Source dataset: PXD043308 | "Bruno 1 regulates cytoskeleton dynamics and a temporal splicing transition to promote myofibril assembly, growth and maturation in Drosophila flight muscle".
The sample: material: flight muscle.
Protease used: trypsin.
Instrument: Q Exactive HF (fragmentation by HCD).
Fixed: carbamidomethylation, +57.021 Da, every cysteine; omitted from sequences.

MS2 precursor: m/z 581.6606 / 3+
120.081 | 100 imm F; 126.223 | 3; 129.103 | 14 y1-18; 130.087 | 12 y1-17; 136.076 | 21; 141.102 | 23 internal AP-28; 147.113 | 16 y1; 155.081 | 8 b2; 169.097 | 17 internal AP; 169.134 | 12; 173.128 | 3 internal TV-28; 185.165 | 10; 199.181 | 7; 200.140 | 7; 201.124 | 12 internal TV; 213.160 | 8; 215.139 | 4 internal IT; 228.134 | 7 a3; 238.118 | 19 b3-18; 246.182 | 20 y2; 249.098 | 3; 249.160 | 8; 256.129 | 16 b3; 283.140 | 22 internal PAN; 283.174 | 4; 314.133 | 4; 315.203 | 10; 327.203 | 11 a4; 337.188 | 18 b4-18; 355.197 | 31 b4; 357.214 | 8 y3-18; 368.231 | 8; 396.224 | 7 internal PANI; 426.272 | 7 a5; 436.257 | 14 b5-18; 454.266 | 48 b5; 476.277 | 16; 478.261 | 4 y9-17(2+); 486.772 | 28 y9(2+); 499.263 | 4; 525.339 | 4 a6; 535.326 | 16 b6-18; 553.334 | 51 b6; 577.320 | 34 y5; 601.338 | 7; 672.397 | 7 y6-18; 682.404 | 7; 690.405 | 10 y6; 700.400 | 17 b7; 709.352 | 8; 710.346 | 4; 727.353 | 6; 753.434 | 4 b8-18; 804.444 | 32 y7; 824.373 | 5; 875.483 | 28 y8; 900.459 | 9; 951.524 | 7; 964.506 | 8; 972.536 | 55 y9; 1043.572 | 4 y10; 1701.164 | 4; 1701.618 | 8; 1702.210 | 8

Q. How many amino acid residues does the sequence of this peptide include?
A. 17 amino acid residues.

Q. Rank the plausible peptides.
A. PGTVVVFAPANITTEVK (99%)

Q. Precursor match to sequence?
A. The mass error is -0.8 ppm, as the calculated m/z is 581.6611.